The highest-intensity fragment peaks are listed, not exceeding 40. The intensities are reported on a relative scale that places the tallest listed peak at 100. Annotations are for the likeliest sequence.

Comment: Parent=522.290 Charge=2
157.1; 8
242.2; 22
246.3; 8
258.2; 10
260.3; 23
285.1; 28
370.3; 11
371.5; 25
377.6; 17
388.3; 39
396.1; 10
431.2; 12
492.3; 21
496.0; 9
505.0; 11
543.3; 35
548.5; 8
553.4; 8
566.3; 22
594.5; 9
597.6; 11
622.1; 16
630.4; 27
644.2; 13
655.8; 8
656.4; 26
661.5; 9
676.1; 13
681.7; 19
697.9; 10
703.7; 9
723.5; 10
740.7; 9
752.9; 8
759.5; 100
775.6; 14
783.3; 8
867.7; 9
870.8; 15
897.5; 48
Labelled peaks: 157.1 is b1, 260.3 is y2, 285.1 is b2, 370.3 is y3-18, 388.3 is y3, 543.3 is b4, 630.4 is y5, 656.4 is b5, 759.5 is y6, 897.5 is b7
Assignment: [Carbamyl]-LQEEIQLK
Assignment confidence: 90%
Calculated mass: 1042.5659 Da
Intensity explained: 48%
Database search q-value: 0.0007
From protein: Desmin (DES, P17661)
Position in protein: 194-201
Organism: Homo sapiens
Measured neutral mass: 1042.565 Da

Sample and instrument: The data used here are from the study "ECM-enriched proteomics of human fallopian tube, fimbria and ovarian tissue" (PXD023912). Sample organism: Homo sapiens. Protein cleavage by trypsin. For these measurements the instrument was Q Exactive. The fragment scans are low resolution (about ±0.5 m/z).